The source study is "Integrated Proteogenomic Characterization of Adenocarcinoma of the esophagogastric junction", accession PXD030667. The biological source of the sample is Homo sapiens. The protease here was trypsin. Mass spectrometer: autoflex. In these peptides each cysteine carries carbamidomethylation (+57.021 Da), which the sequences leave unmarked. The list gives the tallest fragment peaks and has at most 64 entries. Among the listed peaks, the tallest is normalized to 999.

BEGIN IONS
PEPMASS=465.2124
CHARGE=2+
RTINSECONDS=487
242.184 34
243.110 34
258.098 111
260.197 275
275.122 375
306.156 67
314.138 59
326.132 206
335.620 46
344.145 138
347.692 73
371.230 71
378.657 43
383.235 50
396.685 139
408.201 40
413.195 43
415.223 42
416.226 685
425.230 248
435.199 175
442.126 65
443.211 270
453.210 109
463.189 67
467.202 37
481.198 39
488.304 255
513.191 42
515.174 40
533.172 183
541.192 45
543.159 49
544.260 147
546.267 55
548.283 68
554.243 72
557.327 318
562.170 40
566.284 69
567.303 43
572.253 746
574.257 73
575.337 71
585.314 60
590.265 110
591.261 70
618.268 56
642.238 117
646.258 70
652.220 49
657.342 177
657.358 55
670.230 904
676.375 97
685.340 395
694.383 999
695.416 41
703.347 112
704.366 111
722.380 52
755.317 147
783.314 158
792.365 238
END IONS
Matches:
1. HHS[Phospho]VEIK (99%)
Chemical formula: C37H61N12O14P
Backbone bonds with an ion: 6 of 6
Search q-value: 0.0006
From protein: Scaffold attachment factor B2 (SAFB2, Q14151)
Position in protein: 511-517
Taxon: Homo sapiens
Neutral mass: 928.410 Da
Interpreted peaks: y2-H2O 242.18 | y2 260.20 | b2 275.12 | b5 2+ 335.62 | b3-H3PO4 344.15 | y6-H3PO4 2+ 347.69 | y3-H2O 371.23 | y6 2+ 396.69 | precursor-H3PO4 2+ 416.23 | b3 442.13 | b4-H3PO4 443.21 | y4 488.30 | HS[Phospho]VE internal 533.17 | b4 541.19 | y5-H3PO4 557.33 | b5-H3PO4 572.25 | a5 642.24 | b5-H2O 652.22 | b5 670.23 | b6-H3PO4 685.34 | y6-H3PO4 694.38 | a6 755.32 | b6 783.31 | y6 792.37